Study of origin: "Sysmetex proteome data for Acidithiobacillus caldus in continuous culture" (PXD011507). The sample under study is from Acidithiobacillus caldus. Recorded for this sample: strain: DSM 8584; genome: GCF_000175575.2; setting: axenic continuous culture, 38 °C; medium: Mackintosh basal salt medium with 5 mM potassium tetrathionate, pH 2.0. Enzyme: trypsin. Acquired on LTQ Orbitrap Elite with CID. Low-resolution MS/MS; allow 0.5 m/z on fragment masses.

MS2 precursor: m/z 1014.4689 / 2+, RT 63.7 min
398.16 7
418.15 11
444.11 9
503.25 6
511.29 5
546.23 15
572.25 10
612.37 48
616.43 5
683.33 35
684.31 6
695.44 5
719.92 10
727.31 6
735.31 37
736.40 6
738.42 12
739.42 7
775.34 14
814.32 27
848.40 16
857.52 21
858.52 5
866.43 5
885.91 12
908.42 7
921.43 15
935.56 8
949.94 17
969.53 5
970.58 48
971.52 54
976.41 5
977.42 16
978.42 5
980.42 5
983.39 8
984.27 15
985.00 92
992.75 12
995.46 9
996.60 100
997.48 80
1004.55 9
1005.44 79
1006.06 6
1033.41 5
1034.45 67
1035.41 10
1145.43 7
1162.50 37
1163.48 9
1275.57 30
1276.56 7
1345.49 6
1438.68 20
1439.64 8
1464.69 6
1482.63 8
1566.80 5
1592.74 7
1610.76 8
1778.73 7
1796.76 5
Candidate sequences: {"EGAGFQYLQGYMHQWGR": 0.99}
Mods: none
Formula: C92H126N26O25S
Mass error: +6.1 ppm
Share of listed intensity explained: 51%
Bond coverage: 15 of 16
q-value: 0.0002
From protein: Porin (BAE27_04575, A0A1E7YPG6)
Taxon: Acidithiobacillus caldus
Precursor neutral mass: 2026.923 Da
Order not fixed by the main ion series: G16-R17
Marked peaks: precursor-H2O++ (1005.44), y8 (1034.45), b7-H2O (735.31), y9 (1162.50), y5 (683.33), y10 (1275.57), y6 (814.32), y13++ (857.52), y11 (1438.68), y16++ (949.94), y7 (977.42), b8-H2O (848.40), y15++ (921.43), y4 (546.23), y14++ (885.91), y3 (418.15), y11++ (719.92), y8 iso1 (1035.41), b6-H2O (572.25), b5-H2O (444.11), y9 iso1 (1163.48), b13 (1482.63), b14 (1610.76), y11 iso1 (1439.64), b14-H2O (1592.74), y9-NH3 (1145.43), y10 iso1 (1276.56), b15-H2O (1778.73), b12 (1345.49), y5 iso1 (684.31), b13-H2O (1464.69), b10-H2O (1033.41), b15 (1796.76), y12 (1566.80), b8 (866.43), b9-H2O (976.41), y7 iso1 (978.42)